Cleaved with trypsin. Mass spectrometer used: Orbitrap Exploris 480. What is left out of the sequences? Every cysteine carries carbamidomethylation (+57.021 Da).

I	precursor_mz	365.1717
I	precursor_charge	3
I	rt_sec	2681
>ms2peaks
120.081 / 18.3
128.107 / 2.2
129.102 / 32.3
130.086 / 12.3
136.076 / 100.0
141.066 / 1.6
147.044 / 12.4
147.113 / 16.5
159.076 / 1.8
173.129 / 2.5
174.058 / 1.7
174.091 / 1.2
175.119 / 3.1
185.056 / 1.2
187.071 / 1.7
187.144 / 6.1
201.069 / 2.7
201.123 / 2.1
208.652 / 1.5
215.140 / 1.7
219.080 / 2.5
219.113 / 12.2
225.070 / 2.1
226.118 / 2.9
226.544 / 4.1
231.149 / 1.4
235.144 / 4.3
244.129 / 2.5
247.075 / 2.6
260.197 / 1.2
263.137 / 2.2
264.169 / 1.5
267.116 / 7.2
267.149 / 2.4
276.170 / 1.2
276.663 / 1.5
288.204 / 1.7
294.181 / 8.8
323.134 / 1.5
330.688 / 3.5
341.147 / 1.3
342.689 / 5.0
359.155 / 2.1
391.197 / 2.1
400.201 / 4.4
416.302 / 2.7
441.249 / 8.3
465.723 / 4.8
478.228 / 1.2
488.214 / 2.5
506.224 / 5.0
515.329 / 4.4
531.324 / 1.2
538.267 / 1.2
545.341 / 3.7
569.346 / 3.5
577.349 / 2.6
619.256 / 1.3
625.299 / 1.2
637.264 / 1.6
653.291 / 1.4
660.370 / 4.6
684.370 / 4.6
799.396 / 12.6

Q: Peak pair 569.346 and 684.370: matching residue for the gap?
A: The peaks are 115.024 apart, matching aspartate (D) with residue mass 115.027.

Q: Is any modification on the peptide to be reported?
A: No.

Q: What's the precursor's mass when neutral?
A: M = (m/z − 1.00728) × 3 = 1092.493 Da.

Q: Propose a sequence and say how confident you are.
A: YMDDKFFK, 0.99

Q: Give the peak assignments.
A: 120.081 [imm(F)] | 129.102 [y1-H2O] | 130.086 [y1-NH3] | 136.076 [imm(Y)] | 147.113 [y1] | 219.080 [int(MD-CO)] | 244.129 [int(DK)] | 247.075 [int(MD)] | 267.116 [a2] | 276.170 [y2-H2O] | 276.663 [y4-NH3 2+] | 294.181 [y2] | 342.689 [y5 2+] | 359.155 [int(DDK)] | 391.197 [y6-H2O 2+] | 400.201 [y6 2+] | 441.249 [y3] | 465.723 [y7 2+] | 506.224 [int(DDKF)] | 538.267 [int(DKFF)] | 569.346 [y4] | 684.370 [y5] | 799.396 [y6]

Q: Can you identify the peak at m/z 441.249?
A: The peak at m/z 441.249 belongs to y3, i.e. the last 3 residues (FFK), charge 1+.